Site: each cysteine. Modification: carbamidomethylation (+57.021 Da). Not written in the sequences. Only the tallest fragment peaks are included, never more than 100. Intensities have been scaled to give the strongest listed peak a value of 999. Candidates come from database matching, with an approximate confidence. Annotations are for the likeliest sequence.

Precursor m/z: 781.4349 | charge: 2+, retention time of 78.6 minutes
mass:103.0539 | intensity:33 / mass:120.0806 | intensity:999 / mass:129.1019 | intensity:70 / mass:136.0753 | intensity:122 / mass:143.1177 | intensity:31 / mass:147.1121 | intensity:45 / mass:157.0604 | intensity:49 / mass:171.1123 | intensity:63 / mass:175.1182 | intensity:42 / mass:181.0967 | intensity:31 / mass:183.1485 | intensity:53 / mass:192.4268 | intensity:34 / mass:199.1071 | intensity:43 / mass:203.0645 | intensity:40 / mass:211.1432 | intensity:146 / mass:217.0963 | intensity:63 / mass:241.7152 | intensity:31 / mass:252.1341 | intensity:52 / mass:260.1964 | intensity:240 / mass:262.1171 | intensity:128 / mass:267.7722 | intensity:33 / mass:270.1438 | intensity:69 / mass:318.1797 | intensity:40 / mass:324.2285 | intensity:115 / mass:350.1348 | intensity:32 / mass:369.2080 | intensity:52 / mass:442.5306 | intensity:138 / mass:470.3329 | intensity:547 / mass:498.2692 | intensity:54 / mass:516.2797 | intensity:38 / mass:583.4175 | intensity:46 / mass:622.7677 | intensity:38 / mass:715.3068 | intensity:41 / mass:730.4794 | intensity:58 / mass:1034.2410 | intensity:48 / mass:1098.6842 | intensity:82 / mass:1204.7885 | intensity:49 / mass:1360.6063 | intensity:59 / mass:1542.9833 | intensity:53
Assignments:
| m/z | ion |
|---|---|
| 147.1121 | y1 +K |
| 260.1964 | y2 +L |
| 470.3329 | y4 +PI |
| 583.4175 | y5 +I |
| 730.4794 | y6 +F |
| 1098.6842 | y10 |
| 203.0645 | b2 +SD |
| 350.1348 | b3 +F |
| 129.1019 | y1-H2O |
| 715.3068 | b7-H2O |
| 143.1177 | int AV-CO |
| 171.1123 | int AV |
| 181.0967 | int PT-H2O |
| 183.1485 | int IP-CO |
| 199.1071 | int PT |
| 211.1432 | int IP |
| 252.1341 | int PTA-H2O |
| 262.1171 | int FN |
| 270.1438 | int PTA |
| 318.1797 | int AVF |
| 324.2285 | int IPI |
| 516.2797 | int PTAVF |
| 120.0806 | F immonium |
Match: SDFNPTAVFIPILK 99%
Modified residues: none
Mass error: +0.0 ppm
Share of listed intensity explained: 77%
Cleavages seen: 8 of 13
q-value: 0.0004
Protein match: Alpha-2-macroglobulin domain-containing protein (HMPREF9195_01660, A0AA87NR55)
Precursor neutral mass: 1560.855 Da
Residues whose order the peaks leave open: S1-D2, P5-V8, P11-I12

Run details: Sample conditions: material: cell pellet. Enzyme: trypsin. Recorded on Q Exactive.